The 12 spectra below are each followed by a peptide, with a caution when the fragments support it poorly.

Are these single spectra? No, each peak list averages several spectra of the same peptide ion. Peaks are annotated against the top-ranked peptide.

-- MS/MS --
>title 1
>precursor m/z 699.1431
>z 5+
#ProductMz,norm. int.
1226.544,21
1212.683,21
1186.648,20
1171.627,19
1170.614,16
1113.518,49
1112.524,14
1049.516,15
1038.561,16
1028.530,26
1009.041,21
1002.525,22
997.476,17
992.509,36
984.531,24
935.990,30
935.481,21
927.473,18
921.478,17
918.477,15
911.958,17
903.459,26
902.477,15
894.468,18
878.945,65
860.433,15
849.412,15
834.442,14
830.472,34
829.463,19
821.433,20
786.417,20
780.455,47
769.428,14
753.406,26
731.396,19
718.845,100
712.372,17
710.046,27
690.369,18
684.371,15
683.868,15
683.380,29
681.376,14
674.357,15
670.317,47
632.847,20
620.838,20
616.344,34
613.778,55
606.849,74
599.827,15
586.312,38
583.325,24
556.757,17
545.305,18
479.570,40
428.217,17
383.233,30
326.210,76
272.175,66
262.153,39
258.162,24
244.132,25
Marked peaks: y4+ = 545.305; y5+ +A = 616.344; y6+ +H = 753.406; y8+ +DE = 997.476; y9+ +D = 1112.524; y9++ = 556.757; y10+ +N = 1226.544; y10++ = 613.778; y11++ +L = 670.317; y12++ +P = 718.845; y12+++ = 479.570; b12++ = 712.372; b14++ +FA = 821.433; b15++ +D = 878.945; b16++ +L = 935.481; b18++ +N[+0.9840]A = 1028.530; b16++ isotope = 935.990
Proposed sequence: LPVHTIYAEYVHFADLN[+0.9840]APLNDDEHAQLER
Confidence: 0.90

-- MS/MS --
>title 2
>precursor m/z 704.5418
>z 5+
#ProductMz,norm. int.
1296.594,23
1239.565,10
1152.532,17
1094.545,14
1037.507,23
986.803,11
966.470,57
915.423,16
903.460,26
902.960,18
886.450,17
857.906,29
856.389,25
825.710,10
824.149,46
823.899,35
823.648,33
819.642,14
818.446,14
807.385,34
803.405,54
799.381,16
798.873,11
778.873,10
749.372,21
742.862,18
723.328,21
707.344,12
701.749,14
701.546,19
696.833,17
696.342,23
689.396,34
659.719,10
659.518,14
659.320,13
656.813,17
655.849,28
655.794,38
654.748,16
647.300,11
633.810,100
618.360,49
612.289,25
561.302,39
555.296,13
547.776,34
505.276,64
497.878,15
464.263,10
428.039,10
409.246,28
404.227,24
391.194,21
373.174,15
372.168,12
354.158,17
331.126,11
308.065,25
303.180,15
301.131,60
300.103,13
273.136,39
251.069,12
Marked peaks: y3+ +SER = 391.194; y5+ +GL = 561.302; y7+ +NQ = 803.405; y8+ +Y = 966.470; y9+ +A = 1037.507; y10+ +D = 1152.532; y11+ +S = 1239.565; y12+ +G = 1296.594; b27+++ = 986.803; y13-NH3++ = 696.833; internal GSDA = 331.126; internal IGSD = 373.174
Proposed sequence: LSNLDPKDGSVVVLGY[+79.9663]TDRIGSDAYNQGLSER
Confidence: 0.40
Next best: LSNLDPKDGS[+79.9663]VVVLGYTDRIGSDAYNQGLSER, 0.25; LS[+79.9663]NLDPKDGSVVVLGYTDRIGSDAYNQGLSER, 0.20
Too few site-determining ions to place the modification firmly.

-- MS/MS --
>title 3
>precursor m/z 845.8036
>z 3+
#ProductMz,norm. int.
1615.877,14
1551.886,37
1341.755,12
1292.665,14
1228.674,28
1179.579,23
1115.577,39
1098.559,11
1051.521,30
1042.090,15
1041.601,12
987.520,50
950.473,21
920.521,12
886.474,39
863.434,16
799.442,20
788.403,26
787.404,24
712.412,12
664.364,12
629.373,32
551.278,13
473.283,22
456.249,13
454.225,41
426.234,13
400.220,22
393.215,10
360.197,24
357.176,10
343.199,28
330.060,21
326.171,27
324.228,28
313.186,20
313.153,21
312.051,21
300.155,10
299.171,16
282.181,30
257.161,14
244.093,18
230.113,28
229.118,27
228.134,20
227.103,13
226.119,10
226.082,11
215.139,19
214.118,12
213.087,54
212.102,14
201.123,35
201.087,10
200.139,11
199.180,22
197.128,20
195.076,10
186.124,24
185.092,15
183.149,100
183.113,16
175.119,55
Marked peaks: y1+ +R = 175.119; y4+ +GGA = 360.197; y5+ +I = 473.283; y7+ +GV = 629.373; y9+ +SM[+15.9949] = 863.434; y10+ +S = 950.473; y11+ +T = 1051.521; y12+ +Q = 1179.579; y13+ +I = 1292.665; y16+ +PIL = 1615.877; y21++ = 1041.601; b3+ +LPD = 326.171; b4+ +Q = 454.225; b5+ +P = 551.278; b6+ +L = 664.364; b9+ +AGK = 920.521; y8-CH4SO+ = 712.412; y10-CH4SO+ = 886.474; y11-CH4SO+ = 987.520; y12-CH4SO+ = 1115.577; y13-CH4SO+ = 1228.674; y14-CH4SO+ = 1341.755; y16-CH4SO+ = 1551.886; y16-H2O++ = 799.442; a2+ = 183.149; a4+ = 426.234; internal IGG = 228.134; internal AGK = 257.161; internal PLA = 282.181; internal IGGA = 299.171; internal PIL = 324.228; internal IQT = 343.199; y21++ isotope = 1042.090
Proposed sequence: LPDQPLAGKPILIQTSSM[+15.9949]GVIGGAR
Confidence: 0.99

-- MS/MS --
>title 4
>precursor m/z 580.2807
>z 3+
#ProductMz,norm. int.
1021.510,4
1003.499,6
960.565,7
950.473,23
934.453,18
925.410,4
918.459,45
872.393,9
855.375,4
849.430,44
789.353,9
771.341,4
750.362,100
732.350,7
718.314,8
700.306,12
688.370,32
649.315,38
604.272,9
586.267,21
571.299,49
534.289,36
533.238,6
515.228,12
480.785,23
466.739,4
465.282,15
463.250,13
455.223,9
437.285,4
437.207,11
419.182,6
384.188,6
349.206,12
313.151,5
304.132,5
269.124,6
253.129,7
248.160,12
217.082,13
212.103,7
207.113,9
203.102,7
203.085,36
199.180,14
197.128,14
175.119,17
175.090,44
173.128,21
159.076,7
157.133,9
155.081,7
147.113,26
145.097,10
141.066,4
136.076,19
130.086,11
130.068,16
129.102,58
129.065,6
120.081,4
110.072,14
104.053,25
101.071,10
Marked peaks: y1+ +K = 147.113; y2+ +T = 248.160; y3+ +T = 349.206; y4+ +N = 463.250; y5+ +A = 534.289; y6+ +D = 649.315; y7+ +T = 750.362; y8+ +V = 849.430; y9+ +T = 950.473; y10+ +A = 1021.510; b2+ +MA = 203.085; b3+ +T = 304.132; b6+ +GAT = 533.238; b7+ +A = 604.272; b8+ +N = 718.314; b9+ +A = 789.353; y1-H2O+ = 129.102; y1-NH3+ = 130.086; y7-H2O+ = 732.350; y9-H2O++ = 466.739; y10-H2O+ = 1003.499; b6-H2O+ = 515.228; b7-H2O+ = 586.267; b8-H2O+ = 700.306; b9-H2O+ = 771.341; b10-H2O+ = 872.393; a2+ = 175.090; internal GA-CO = 101.071; internal GA = 129.065; internal TG-H2O = 141.066; internal TG = 159.076; internal TT = 203.102; internal TD = 217.082; Imm-M = 104.053
Proposed sequence: MATGATANATVTDANTTK
Confidence: 0.99

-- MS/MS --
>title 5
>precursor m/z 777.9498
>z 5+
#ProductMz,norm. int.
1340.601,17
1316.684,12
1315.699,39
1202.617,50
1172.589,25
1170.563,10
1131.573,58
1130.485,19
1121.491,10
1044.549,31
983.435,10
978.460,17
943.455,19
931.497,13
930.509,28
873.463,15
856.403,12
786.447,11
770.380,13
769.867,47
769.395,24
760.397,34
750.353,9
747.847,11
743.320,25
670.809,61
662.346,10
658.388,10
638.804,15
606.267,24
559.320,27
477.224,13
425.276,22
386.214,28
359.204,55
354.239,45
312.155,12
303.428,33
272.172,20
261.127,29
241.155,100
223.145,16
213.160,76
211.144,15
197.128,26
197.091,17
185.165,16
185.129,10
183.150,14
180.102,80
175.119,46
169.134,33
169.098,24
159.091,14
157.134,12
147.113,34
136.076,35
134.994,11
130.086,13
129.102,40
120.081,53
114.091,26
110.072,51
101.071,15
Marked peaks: y1+ +R = 175.119; y4+ +NGM = 477.224; y5+ +E = 606.267; y6+ +H = 743.320; y7+ +L = 856.403; y8+ +S = 943.455; y10+ +NL = 1170.563; b2+ +LM[+15.9949] = 261.127; b2-CH4SO+ = 197.128; Imm-Q = 101.071; Imm-H = 110.072; Imm-F = 120.081
Proposed sequence: LM[+15.9949]LANGQHEVEFPVDQC[+57.0215]M[+15.9949]NFHADNLSLHENGMR
Confidence: 0.90

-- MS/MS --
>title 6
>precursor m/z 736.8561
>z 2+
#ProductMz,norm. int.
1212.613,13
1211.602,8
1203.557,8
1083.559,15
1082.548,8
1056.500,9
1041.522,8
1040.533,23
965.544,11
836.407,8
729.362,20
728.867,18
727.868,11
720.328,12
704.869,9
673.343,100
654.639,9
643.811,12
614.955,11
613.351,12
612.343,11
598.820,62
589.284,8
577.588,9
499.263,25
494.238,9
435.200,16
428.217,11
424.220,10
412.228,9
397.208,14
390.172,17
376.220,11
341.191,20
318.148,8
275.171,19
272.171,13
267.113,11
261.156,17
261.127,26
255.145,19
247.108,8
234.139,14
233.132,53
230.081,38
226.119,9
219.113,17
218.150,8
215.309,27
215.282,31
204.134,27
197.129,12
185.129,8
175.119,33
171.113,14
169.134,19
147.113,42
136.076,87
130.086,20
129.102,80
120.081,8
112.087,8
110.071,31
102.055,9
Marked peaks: y1+ +K = 147.113; y2+ +G = 204.134; y3+ +H = 341.191; y4+ +A = 412.228; y5+ +S = 499.263; y6+ +I = 612.343; y10+ = 1083.559; y11+ +E = 1212.613; b2+ +M[+15.9949]L = 261.127; b3+ +E = 390.172; y1-H2O+ = 129.102; y1-NH3+ = 130.086; b2-CH4SO+ = 197.129; a2+ = 233.132; parent-H2O++ = 727.868; Imm-E = 102.055; Imm-H = 110.071; a2+ isotope = 234.139
Proposed sequence: M[+15.9949]LEDQN[+0.9840]LISAHGK
Confidence: 0.99

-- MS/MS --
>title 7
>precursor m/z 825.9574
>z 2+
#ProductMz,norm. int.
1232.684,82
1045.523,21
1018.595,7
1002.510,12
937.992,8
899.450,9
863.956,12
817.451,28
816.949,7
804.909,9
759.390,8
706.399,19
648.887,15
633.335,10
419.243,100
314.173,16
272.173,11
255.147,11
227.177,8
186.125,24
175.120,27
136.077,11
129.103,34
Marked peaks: y1+ +R = 175.120; y2+ +P = 272.173; y3+ +F = 419.243; y5+ +VD = 633.335; y7+ +HE = 899.450; b2+ +LL = 227.177; b9+ = 1018.595; b11+ +VD = 1232.684; y2-NH3+ = 255.147; parent-NH3++ = 817.451
Proposed sequence: LLLAQGRHEVDFPR
Confidence: 0.90

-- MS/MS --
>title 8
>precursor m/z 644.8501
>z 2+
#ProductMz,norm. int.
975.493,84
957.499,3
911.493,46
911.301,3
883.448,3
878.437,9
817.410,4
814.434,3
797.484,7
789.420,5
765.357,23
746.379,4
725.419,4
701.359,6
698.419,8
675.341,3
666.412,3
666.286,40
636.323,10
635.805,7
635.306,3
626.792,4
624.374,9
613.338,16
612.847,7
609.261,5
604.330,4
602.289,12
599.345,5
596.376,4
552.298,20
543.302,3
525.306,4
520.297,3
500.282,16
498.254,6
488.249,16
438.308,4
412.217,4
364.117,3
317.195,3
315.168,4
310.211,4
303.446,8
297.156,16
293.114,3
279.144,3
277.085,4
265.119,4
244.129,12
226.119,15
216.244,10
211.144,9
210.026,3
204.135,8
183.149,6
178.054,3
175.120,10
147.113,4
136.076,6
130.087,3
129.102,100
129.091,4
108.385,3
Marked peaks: y1+ +K = 147.113; y2+ +G = 204.135; y5+ +PAQ = 500.282; y6+ +V = 599.345; y7+ +V = 698.419; y8+ +V = 797.484; b2+ +M[+15.9949]E = 277.085; b3+ +S = 364.117; b7+ = 789.420; b9+ +PA = 957.499; y1-H2O+ = 129.102; y1-NH3+ = 130.087; y3-NH3+ = 315.168; b7-CH4SO+ = 725.419; parent-CH4SO++ = 612.847; parent-NH3++ = 636.323
Proposed sequence: M[+15.9949]ESKVVVPAQGK
Confidence: 0.90

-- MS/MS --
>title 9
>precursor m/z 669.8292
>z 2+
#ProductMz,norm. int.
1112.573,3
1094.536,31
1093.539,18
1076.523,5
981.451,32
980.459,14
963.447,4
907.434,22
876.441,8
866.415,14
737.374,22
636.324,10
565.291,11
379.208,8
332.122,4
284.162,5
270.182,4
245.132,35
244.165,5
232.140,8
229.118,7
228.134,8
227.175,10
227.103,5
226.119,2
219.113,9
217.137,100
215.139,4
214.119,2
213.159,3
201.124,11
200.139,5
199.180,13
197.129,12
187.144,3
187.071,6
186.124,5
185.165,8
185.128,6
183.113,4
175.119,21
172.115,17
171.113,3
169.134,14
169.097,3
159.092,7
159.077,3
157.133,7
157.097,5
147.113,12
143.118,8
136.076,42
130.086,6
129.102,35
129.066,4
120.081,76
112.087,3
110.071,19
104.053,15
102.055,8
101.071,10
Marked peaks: y1+ +R = 175.119; y2+ +G = 232.140; y3+ +F = 379.208; y4+ +W = 565.291; y5+ +A = 636.324; y6+ +T = 737.374; y7+ +E = 866.415; y8+ +N[+0.9840] = 981.451; y9+ +L = 1094.536; b2+ +MI = 245.132; y9-H2O+ = 1076.523; a2+ = 217.137; internal IL-CO = 199.180; internal LN[+0.9840]-CO = 201.124; internal IL = 227.175; internal LN[+0.9840] = 229.118; Imm-E = 102.055; Imm-M = 104.053; Imm-R-NH3 = 112.087; Imm-F = 120.081; Imm-W = 159.092
Proposed sequence: MILN[+0.9840]ETAWFGR
Confidence: 0.99

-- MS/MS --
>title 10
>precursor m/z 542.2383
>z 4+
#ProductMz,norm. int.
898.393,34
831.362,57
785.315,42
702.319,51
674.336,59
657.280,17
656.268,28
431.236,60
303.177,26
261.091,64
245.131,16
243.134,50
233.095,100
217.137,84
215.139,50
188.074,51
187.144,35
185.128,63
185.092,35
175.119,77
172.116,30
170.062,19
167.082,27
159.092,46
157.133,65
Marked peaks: y1+ +R = 175.119; y2+ +Q = 303.177; y3+ +Q = 431.236; y5+ +GW = 674.336; y10++ = 702.319; y12++ +EE = 831.362; b2+ +ME = 261.091; a2+ = 233.095; internal LE-CO = 215.139; internal ML-CO = 217.137; internal LE = 243.134; internal ML = 245.131; Imm-W = 159.092
Proposed sequence: MEMLEEHRC[+57.0215]FEGWQQR
Confidence: 0.90

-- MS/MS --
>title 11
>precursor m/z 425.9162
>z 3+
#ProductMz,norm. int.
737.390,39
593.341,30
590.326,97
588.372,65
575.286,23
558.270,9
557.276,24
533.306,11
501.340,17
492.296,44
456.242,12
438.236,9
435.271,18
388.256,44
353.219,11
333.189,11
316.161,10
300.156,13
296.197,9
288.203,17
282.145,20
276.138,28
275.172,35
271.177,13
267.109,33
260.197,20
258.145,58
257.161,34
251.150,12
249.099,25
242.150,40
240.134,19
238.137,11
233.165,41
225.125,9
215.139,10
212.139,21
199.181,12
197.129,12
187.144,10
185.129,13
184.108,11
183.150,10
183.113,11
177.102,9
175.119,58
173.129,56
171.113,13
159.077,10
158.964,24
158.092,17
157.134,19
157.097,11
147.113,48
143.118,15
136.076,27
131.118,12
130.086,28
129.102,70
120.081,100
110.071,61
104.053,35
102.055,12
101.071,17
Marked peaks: y1+ +K = 147.113; y2+ +Q = 275.172; y3+ +L = 388.256; y4+ +L = 501.340; y5+ +S = 588.372; b2+ +M[+15.9949]K = 276.138; b5+ +PTT = 575.286; y1-H2O+ = 129.102; y1-NH3+ = 130.086; y2-H2O+ = 257.161; y2-NH3+ = 258.145; b2-CH4SO+ = 212.139; b5-H2O+ = 557.276; internal PTT-H2O = 282.145; internal PTT = 300.156; Imm-Q = 101.071; Imm-M = 104.053
Proposed sequence: M[+15.9949]KPTTISLLQK
Confidence: 0.99

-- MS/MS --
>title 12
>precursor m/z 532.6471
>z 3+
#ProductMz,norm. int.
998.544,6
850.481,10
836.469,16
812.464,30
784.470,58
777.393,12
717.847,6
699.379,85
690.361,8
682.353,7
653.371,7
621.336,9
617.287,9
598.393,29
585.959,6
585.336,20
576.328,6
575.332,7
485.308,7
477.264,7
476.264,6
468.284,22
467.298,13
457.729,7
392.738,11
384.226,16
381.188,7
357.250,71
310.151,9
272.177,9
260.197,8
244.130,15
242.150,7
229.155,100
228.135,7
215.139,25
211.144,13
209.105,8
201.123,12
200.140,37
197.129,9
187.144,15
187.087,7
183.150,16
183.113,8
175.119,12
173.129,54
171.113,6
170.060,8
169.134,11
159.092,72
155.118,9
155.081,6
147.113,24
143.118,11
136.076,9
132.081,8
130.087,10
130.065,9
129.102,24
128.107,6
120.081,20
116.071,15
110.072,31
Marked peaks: y1+ +K = 147.113; y2+ +L = 260.197; y3+ +P = 357.250; y4+ +Q = 485.308; y5+ +I = 598.393; y6+ +W = 784.470; y6++ = 392.738; b5+ = 585.336; b6+ +N = 699.379; b7+ +I = 812.464; b8+ +W = 998.544; y1-H2O+ = 129.102; y1-NH3+ = 130.087; y4-H2O+ = 467.298; y4-NH3+ = 468.284; y6-NH3++ = 384.226; b6-NH3+ = 682.353; internal PL-CO = 183.150; internal NI-CO = 200.140; internal PL = 211.144; internal NI = 228.135; internal IQ = 242.150; Imm-W = 159.092
Proposed sequence: LLRSDNIWIQPLK
Confidence: 0.99

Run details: Source organism: Escherichia coli. For these spectra the fragmentation method was HCD.